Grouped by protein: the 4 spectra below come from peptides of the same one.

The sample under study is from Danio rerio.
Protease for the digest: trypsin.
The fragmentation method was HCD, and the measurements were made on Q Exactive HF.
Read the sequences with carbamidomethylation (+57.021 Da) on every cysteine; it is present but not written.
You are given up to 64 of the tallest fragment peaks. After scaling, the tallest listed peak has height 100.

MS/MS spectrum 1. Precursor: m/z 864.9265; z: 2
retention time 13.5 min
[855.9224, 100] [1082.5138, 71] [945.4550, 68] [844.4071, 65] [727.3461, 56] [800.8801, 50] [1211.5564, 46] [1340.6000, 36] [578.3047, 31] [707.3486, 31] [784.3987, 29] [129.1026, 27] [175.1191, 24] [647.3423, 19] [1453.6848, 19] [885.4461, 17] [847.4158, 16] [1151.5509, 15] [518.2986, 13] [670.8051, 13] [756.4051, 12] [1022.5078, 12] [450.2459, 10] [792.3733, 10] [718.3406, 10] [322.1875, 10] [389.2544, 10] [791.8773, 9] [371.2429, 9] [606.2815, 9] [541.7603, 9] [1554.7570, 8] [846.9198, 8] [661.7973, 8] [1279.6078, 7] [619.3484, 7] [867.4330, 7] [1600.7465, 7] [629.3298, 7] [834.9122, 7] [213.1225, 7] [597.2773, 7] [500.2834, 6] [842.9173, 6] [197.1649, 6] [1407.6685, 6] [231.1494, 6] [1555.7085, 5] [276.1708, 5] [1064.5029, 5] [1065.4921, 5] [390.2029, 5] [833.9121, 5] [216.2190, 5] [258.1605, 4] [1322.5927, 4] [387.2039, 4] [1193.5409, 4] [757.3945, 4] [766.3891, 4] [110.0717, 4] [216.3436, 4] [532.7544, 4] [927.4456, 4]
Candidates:
#1 KFLEEHTHEQQFR (99%)
Ions assigned:
175.1191,y1
322.1875,y2
450.2459,y3
578.3047,y4
707.3486,y5
844.4071,y6
945.4550,y7
1082.5138,y8
541.7603,y8 2+
1211.5564,y9
606.2815,y9 2+
1340.6000,y10
670.8051,y10 2+
1453.6848,y11
727.3461,y11 2+
1600.7465,y12
800.8801,y12 2+
276.1708,b2
389.2544,b3
518.2986,b4
647.3423,b5
784.3987,b6
885.4461,b7
1022.5078,b8
1151.5509,b9
1279.6078,b10
1407.6685,b11
927.4456,y7-H2O
1064.5029,y8-H2O
1065.4921,y8-NH3
532.7544,y8-H2O 2+
1193.5409,y9-H2O
597.2773,y9-H2O 2+
1322.5927,y10-H2O
661.7973,y10-H2O 2+
718.3406,y11-H2O 2+
791.8773,y12-H2O 2+
792.3733,y12-NH3 2+
258.1605,b2-H2O
371.2429,b3-H2O
500.2834,b4-H2O
629.3298,b5-H2O
766.3891,b6-H2O
867.4330,b7-H2O
619.3484,a5
756.4051,a6
855.9224,parent-H2O 2+
390.2029,int(FLE)
110.0717,imm(H)

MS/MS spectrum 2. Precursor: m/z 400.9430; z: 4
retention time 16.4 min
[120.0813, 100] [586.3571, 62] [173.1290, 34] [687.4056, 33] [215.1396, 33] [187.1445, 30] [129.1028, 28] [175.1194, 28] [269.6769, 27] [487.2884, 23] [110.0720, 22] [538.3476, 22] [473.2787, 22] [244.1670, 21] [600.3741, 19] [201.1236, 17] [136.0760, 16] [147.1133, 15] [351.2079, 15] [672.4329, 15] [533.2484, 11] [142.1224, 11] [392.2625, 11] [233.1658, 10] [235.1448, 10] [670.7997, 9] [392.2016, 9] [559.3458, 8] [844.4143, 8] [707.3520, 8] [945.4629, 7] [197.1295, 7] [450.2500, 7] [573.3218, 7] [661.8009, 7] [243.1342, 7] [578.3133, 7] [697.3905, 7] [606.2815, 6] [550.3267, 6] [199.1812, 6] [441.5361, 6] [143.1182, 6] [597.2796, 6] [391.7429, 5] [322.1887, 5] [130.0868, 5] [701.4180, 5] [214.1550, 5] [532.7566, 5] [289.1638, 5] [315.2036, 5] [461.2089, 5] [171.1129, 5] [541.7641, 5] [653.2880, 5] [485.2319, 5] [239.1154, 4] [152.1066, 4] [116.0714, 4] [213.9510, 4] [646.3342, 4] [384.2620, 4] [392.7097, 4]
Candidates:
#1 FLEEHTHEQQFR (99%)
Ions assigned:
175.1194,y1
322.1887,y2
450.2500,y3
578.3133,y4
707.3520,y5
844.4143,y6
945.4629,y7
541.7641,y8 2+
606.2815,y9 2+
670.7997,y10 2+
485.2319,y11 3+
532.7566,y8-H2O 2+
533.2484,y8-NH3 2+
597.2796,y9-H2O 2+
661.8009,y10-H2O 2+
233.1658,a2
110.0720,imm(H)
120.0813,imm(F)

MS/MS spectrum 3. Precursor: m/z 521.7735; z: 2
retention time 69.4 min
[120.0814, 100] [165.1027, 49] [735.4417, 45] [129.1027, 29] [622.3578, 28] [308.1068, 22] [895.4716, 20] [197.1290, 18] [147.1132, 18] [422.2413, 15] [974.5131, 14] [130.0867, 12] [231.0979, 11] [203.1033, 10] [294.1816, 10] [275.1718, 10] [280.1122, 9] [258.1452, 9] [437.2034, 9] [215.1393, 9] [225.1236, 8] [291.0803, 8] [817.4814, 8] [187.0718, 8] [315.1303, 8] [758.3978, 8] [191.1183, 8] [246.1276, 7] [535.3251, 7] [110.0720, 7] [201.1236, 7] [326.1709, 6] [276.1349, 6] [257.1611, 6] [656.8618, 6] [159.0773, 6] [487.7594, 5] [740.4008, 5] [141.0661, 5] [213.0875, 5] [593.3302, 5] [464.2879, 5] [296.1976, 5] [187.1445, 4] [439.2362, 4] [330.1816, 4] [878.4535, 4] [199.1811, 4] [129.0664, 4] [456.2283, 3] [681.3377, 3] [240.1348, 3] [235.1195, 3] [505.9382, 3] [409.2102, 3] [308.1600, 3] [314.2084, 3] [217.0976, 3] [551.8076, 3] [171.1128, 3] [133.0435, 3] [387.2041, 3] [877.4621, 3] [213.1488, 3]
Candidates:
#1 FCLSLFQK (99%)
Ions assigned:
147.1132,y1
275.1718,y2
422.2413,y3
535.3251,y4
622.3578,y5
735.4417,y6
895.4716,y7
308.1068,b2
129.1027,y1-H2O
130.0867,y1-NH3
257.1611,y2-H2O
258.1452,y2-NH3
877.4621,y7-H2O
878.4535,y7-NH3
439.2362,y7-H2O 2+
280.1122,a2
201.1236,int(LS)
276.1349,int(FQ)
296.1976,int(LSL-H2O)
314.2084,int(LSL)
120.0814,imm(F)
133.0435,imm(C(cam))

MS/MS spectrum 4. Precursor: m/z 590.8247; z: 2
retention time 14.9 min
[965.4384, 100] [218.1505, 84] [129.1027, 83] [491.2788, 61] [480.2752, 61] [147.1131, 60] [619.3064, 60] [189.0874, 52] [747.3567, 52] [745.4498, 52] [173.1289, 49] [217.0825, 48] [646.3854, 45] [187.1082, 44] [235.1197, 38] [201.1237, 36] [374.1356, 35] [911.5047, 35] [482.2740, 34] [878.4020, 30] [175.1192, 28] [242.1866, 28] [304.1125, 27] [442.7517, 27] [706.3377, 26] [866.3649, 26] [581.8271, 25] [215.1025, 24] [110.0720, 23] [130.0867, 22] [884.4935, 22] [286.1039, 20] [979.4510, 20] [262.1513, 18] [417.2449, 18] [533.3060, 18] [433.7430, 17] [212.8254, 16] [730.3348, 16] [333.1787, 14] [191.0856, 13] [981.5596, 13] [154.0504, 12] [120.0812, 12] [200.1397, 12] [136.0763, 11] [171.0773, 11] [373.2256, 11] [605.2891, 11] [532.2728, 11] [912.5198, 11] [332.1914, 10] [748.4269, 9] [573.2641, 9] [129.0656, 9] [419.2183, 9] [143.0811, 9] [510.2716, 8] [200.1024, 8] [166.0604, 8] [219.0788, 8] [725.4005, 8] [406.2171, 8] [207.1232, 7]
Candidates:
#1 AGAPHTLSLASR (99%)
Ions assigned:
175.1192,y1
262.1513,y2
533.3060,y5
646.3854,y6
884.4935,y8
442.7517,y8 2+
981.5596,y9
491.2788,y9 2+
129.0656,b2
200.1024,b3
433.7430,y8-H2O 2+
482.2740,y9-H2O 2+
581.8271,parent-H2O 2+
110.0720,imm(H)
Further peaks fit a co-eluting peptide: SESMQSDLER, 2+, precursor 591.26. Ions: b2 217.0825, b3 304.1125, y3 417.2449, y4 532.2728, y5 619.3064, y7 878.4020, y8 965.4384

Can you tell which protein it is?
Serpin B6 (serpinb1l3, Q7T309).

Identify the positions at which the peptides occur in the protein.
FCLSLFQK (11-18), AGAPHTLSLASR (81-92), KFLEEHTHEQQFR (175-187), FLEEHTHEQQFR (176-187).

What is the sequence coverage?
The covered part amounts to 33 of 380 residues (9%).